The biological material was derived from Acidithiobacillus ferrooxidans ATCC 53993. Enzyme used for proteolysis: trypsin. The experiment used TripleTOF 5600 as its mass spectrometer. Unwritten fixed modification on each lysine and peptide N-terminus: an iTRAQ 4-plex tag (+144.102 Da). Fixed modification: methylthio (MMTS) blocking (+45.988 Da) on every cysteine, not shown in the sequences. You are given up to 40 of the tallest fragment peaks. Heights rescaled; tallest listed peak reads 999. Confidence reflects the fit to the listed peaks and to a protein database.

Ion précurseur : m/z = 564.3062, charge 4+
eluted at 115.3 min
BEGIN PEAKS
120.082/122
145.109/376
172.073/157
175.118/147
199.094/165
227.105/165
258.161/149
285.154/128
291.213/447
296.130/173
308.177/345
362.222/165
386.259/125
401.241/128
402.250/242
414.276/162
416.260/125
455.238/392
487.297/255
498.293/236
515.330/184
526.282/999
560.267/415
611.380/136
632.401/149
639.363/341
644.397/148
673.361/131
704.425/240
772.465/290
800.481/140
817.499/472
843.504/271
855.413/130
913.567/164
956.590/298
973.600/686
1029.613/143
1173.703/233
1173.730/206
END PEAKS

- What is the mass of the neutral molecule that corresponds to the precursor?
  First m/z − 1.00728, then × 4: 2253.196 Da.

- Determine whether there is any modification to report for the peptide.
  No, none to report.

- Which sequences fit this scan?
  YFALESPESIGVLQKER
Reliability: 0.99
Also possible: none

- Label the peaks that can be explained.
  526.282 [b3], 973.600 [y7], 817.499 [y5], 455.238 [b2], 145.109 [whole tag], 308.177 [b1], 639.363 [b4], 487.297 [y7^2], 402.250 [KE internal], 704.425 [y4], 498.293 [a3], 1173.703 [y9], 175.118 [y1], 800.481 [y5-17], 120.082 [immonium F]